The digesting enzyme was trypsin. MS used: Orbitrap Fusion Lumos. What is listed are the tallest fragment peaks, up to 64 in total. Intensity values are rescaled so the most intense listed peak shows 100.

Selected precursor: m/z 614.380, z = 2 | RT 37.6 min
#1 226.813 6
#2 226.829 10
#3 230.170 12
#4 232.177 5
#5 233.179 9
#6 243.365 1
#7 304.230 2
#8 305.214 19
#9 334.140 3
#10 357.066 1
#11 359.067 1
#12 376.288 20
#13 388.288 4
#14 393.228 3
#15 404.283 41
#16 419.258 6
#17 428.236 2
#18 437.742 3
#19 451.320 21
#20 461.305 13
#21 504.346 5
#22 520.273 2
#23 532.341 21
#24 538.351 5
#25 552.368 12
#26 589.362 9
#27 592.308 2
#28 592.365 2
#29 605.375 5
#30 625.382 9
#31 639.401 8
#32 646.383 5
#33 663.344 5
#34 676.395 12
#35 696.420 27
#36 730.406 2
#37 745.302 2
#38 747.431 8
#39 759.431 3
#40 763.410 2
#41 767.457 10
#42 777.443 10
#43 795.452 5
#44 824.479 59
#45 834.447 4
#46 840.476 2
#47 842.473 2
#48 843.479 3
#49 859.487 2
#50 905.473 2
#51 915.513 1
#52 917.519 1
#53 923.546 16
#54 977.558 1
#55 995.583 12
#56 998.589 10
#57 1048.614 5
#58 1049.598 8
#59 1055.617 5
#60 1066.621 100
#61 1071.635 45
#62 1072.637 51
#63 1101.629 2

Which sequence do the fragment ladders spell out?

The precursor ion at m/z 614.380 carries charge 2+, so its neutral mass is 1226.745 Da.

y ions: C-terminus first, starting mass water plus a proton (19.018):
y1 451.320: +432.302 = K(+304.21)
y2 552.368: +101.048 = T
y3 639.401: +87.033 = S
y4 696.420: +57.019 = G
y5 767.457: +71.037 = A
y6 824.479: +57.022 = G
Subtracting the last y ion from MH+: 403.27 = V with the terminal +304.21

b ladder as read from the N-terminus, with a proton (1.007) as the base:
b1 404.283: +403.276 = V with the terminal +304.21
b2 461.305: +57.022 = G
b3 532.341: +71.036 = A
b4 589.362: +57.021 = G
b5 676.395: +87.033 = S
b6 777.443: +101.048 = T
From the last b ion to the whole peptide (MH+ - H2O): 432.30 = K(+304.21)

Match = (+304.21)-VGAGSTK(+304.21), mass (calc.) = 1226.748 Da.

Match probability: 0.99
What each peak is:
- 451.320: y1 +K(+304.21)
- 552.368: y2 +T
- 639.401: y3 +S
- 696.420: y4 +G
- 767.457: y5 +A
- 824.479: y6 +G
- 404.283: b1 +(+304.21)-V
- 461.305: b2 +G
- 532.341: b3 +A
- 589.362: b4 +G
- 676.395: b5 +S
- 777.443: b6 +T
- 759.431: b6-H2O
- 376.288: a1
- 504.346: a3
- 605.375: precursor-H2O^2+
- 305.214: tag ion